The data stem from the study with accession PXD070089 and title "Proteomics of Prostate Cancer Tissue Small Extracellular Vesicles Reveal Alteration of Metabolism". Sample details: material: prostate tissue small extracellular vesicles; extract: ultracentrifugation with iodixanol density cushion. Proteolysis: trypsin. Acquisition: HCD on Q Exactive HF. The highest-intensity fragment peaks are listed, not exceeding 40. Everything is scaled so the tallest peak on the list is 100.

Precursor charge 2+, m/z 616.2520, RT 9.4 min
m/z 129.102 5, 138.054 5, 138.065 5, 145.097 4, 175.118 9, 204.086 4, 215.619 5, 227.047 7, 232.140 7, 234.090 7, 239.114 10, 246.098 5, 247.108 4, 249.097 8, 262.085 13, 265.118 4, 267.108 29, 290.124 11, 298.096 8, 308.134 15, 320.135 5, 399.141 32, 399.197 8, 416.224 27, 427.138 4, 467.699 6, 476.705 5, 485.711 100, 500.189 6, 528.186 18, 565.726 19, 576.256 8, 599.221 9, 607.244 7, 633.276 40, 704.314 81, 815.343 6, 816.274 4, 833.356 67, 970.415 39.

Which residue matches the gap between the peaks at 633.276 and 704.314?
It works out to 71.038, which fits alanine (A) (residue mass 71.037).

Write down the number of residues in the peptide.
Peptide length = 11 residues.

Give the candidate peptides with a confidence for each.
TC[Carbamidomethyl]HEAGC[Carbamidomethyl]PSGR (99%)

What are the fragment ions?
485.711: y9++
704.314: y7+
833.356: y8+
633.276: y6+
970.415: y9+
399.141: b3+
267.108: internal HE
416.224: y4+
565.726: y10++
528.186: b4+
308.134: y6-H2O++
262.085: b2+
239.114: internal HE-CO
175.118: y1+
599.221: b5+
298.096: internal C[Carbamidomethyl]H
576.256: y5+
399.197: y4-NH3+
249.097: internal HE-H2O
232.140: y2+
234.090: a2+
607.244: precursor-H2O++
815.343: y8-H2O+
500.189: a4+
476.705: y9-H2O++
816.274: b7+
427.138: internal C[Carbamidomethyl]HE

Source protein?
Mucin-2 (Fcgbpl1, E9PVG8), residues 2383 to 2393.

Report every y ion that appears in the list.
y1, y2, y4, y5, y6, y7, y8, y9 and y10.

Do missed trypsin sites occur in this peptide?
It has none.

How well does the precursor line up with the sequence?
Calculated m/z: 616.2508; error: +2.0 ppm.